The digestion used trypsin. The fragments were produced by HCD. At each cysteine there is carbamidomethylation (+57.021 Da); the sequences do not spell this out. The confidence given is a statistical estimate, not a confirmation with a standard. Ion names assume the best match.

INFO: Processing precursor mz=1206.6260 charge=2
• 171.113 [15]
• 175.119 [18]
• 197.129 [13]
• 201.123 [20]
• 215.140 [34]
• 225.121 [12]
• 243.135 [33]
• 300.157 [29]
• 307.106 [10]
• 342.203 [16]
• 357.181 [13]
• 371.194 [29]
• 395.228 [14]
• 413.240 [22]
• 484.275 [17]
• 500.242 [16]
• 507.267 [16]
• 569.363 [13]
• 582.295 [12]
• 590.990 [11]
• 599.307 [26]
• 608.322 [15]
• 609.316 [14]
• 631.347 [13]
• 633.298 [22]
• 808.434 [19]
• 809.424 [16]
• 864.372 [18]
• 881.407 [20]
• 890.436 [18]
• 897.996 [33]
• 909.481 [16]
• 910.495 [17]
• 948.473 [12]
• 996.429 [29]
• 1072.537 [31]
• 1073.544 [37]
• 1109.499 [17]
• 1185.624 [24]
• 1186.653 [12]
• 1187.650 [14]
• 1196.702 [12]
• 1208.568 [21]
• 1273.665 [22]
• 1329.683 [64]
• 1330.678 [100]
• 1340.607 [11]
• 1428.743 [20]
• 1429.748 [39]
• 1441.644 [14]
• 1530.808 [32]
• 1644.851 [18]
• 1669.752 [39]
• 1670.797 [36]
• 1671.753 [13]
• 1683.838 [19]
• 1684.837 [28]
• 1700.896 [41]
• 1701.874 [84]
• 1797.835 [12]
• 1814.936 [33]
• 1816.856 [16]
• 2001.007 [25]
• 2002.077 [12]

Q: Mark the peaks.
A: 175.119 y1 +R, 507.267 y4 +GFQ, 608.322 y5 +T, 808.434 y7 +SL, 909.481 y8 +T, 1072.537 y9 +Y, 1185.624 y10 +I, 1329.683 y12 +GS, 1428.743 y13 +V, 243.135 b2 +EL, 342.203 b3 +V, 413.240 b4 +A, 599.307 b6 +GE, 1683.838 y16-NH3, 225.121 b2-H2O, 395.228 b4-H2O, 215.140 a2, 300.157 internal GEI, 371.194 internal AGEI, 1073.544 y9+i, 1330.678 y12+i, 1684.837 y16-NH3+i

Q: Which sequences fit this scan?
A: ELVAGEIGNTVGSIYTSLTGFQR 99%